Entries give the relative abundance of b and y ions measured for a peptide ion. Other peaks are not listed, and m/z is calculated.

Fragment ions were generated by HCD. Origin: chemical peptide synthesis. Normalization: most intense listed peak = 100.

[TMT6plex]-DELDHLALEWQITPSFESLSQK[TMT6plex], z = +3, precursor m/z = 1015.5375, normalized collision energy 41
345.197 = 6 <b1>
376.276 = 20 <y1>
420.208 = 100 <b5++>
474.240 = 9 <b2>
476.750 = 47 <b6++>
504.334 = 11 <y2>
512.269 = 68 <b7++>
568.811 = 14 <b8++>
587.324 = 6 <b3>
591.366 = 22 <y3>
633.332 = 21 <b9++>
702.351 = 62 <b4>
704.450 = 4 <y4>
726.372 = 3 <b10++>
790.401 = 4 <b11++>
791.482 = 10 <y5>
839.410 = 26 <b5>
920.525 = 4 <y6>
952.494 = 10 <b6>
1023.531 = 8 <b7>
1067.593 = 3 <y7>
1136.615 = 3 <b8>
1154.625 = 2 <y8>
1251.678 = 8 <y9>
1265.657 = 3 <b9>
1352.726 = 2 <y10>

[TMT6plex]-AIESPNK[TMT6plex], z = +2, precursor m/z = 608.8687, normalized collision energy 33
301.207 = 93 <b1>
376.276 = 52 <y1>
414.291 = 52 <b2>
490.319 = 10 <y2>
543.334 = 88 <b3>
587.371 = 100 <y3>
630.366 = 64 <b4>
674.403 = 85 <y4>
803.446 = 71 <y5>
841.462 = 16 <b6>
916.530 = 45 <y6>

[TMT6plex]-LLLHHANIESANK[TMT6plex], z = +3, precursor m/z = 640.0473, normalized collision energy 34
343.254 = 12 <b1>
353.744 = 4 <b4++>
376.276 = 24 <y1>
422.274 = 82 <b5++>
456.338 = 18 <b2>
457.792 = 78 <b6++>
490.319 = 28 <y2>
514.814 = 92 <b7++>
561.356 = 30 <y3>
569.422 = 52 <b3>
571.356 = 42 <b8++>
606.830 = 22 <y9++>
635.877 = 48 <b9++>
648.388 = 70 <y4>
679.393 = 8 <b10++>
706.481 = 100 <b4>
777.430 = 70 <y5>
843.540 = 10 <b5>
890.514 = 22 <y6>
1004.557 = 48 <y7>
1075.594 = 32 <y8>

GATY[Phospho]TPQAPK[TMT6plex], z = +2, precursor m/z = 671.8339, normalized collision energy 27
230.114 = 4 <b3>
376.276 = 7 <y1>
385.242 = 23 <y5++>
435.766 = 10 <y6++>
473.143 = 6 <b4>
473.328 = 76 <y2>
544.366 = 28 <y3>
557.281 = 3 <y7++>
574.191 = 19 <b5>
607.805 = 5 <y8++>
671.244 = 3 <b6>
769.477 = 100 <y5>
799.302 = 5 <b7>
870.339 = 16 <b8>
870.525 = 14 <y6>

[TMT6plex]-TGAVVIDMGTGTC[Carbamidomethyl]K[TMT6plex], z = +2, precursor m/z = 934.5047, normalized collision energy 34
331.218 = 30 <b1>
376.276 = 41 <y1>
388.239 = 25 <b2>
459.276 = 66 <b3>
536.306 = 19 <y2>
558.345 = 97 <b4>
637.354 = 10 <y3>
657.413 = 85 <b5>
694.376 = 26 <y4>
770.497 = 37 <b6>
795.423 = 15 <y5>
852.445 = 46 <y6>
885.524 = 100 <b7>
983.485 = 90 <y7>
1016.565 = 18 <b8>
1073.586 = 14 <b9>
1098.512 = 53 <y8>
1174.634 = 7 <b10>
1211.596 = 50 <y9>
1310.665 = 35 <y10>
1332.703 = 6 <b12>
1409.733 = 14 <y11>
1480.770 = 5 <y12>
1492.734 = 5 <b13>
1537.792 = 13 <y13>

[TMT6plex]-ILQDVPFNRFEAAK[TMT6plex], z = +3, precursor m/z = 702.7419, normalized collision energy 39
343.254 = 55 <b1>
376.276 = 24 <y1>
447.313 = 18 <y2>
456.338 = 25 <b2>
475.785 = 3 <y6++>
518.350 = 28 <y3>
532.806 = 3 <y7++>
584.397 = 12 <b3>
606.340 = 1 <y8++>
647.393 = 15 <y4>
654.867 = 24 <y9++>
656.882 = 6 <b9++>
699.424 = 97 <b4>
704.401 = 100 <y10++>
761.914 = 6 <y11++>
794.461 = 16 <y5>
794.938 = 5 <b11++>
798.492 = 27 <b5>
825.944 = 8 <y12++>
830.456 = 1 <b12++>
865.975 = 2 <b13++>
882.486 = 18 <y13++>
1042.613 = 2 <b7>
1156.656 = 1 <b8>
1308.726 = 4 <y9>
1407.795 = 1 <y10>

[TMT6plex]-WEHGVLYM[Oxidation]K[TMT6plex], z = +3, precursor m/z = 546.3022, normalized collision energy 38
341.679 = 47 <b3++>
343.691 = 4 <y3++>
370.190 = 100 <b4++>
376.276 = 18 <y1>
416.250 = 3 <b1>
419.724 = 28 <b5++>
476.266 = 7 <b6++>
523.311 = 13 <y2>
545.292 = 18 <b2>
546.807 = 1 <y7++>
682.351 = 4 <b3>
686.374 = 10 <y3>
739.372 = 12 <b4>
799.459 = 5 <y4>
838.441 = 5 <b5>
951.525 = 1 <b6>